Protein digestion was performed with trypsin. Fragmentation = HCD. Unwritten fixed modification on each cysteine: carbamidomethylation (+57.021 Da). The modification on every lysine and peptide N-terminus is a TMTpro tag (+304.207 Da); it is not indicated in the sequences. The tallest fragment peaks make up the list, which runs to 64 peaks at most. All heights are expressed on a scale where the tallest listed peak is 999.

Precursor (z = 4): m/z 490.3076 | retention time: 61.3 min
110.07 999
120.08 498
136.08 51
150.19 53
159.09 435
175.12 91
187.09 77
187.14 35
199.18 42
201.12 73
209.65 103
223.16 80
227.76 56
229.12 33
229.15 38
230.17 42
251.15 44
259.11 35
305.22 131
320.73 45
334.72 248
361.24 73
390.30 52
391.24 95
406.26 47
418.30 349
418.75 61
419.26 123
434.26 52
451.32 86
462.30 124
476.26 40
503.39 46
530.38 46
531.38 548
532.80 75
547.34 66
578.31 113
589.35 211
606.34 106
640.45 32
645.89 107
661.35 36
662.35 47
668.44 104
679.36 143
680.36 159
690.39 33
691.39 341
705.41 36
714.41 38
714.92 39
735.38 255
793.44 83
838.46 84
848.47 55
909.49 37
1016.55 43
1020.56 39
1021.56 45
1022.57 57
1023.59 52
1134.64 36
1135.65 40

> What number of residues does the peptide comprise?
A total of 11 residues.

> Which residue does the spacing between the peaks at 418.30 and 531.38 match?
Delta = 113.08; match: leucine or isoleucine (L/I) (residue mass 113.08).

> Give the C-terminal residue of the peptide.
The residue is arginine (R).

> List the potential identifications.
LLHIIIDDNKR 99%

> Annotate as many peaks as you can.
immonium H: 110.07
y_1: 175.12
int. ID-CO: 201.12
int. LH-CO: 223.16
int. ID: 229.12
int. LH: 251.15
cleaved tag: 305.22
b_3++: 334.72
y_3++: 361.24
a_1: 390.30
b_1: 418.30
y_4++: 418.75
y_5++: 476.26
a_2: 503.39
b_2: 531.38
y_6++: 532.80
y_7++: 589.35
a_3: 640.45
y_8++: 645.89
b_3: 668.44
y_9-H2O++: 705.41
y_9++: 714.41
y_9++ isotope: 714.92